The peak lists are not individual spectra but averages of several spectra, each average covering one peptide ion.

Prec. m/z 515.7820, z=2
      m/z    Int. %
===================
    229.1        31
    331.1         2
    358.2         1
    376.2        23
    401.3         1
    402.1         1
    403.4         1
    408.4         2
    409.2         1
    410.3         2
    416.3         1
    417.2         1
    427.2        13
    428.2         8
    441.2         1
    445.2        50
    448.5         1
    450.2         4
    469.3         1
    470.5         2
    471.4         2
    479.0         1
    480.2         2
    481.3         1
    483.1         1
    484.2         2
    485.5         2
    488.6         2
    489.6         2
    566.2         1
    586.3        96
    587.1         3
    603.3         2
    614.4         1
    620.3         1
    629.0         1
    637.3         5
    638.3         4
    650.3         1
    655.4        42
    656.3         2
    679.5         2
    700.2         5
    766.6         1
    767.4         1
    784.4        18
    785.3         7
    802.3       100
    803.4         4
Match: ASATNPLFPL (0.99)
Mods: none
Explained intensity: 84%
Backbone bonds with an ion: 4 of 9
Protein: Pyruvate kinase (pyk1, Q10208)
Position in protein: 77-86
Taxon: Schizosaccharomyces pombe
Residues whose order the peaks leave open: A1-T4, P6-L7, P9-L10
Annotated peaks: y2 = 229.1, b4 = 331.1, y3 = 376.2, b5-H2O = 427.2, b5 = 445.2, y5 = 586.3, b7-H2O = 637.3, b7 = 655.4, b7 isotope = 656.3, y7-NH3 or b8-H2O = 784.4, b8 = 802.3, b8 isotope = 803.4

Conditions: This one is from Schizosaccharomyces pombe. Tandem mass spectra were obtained by CID. Fragment m/z values are accurate only to about 0.5.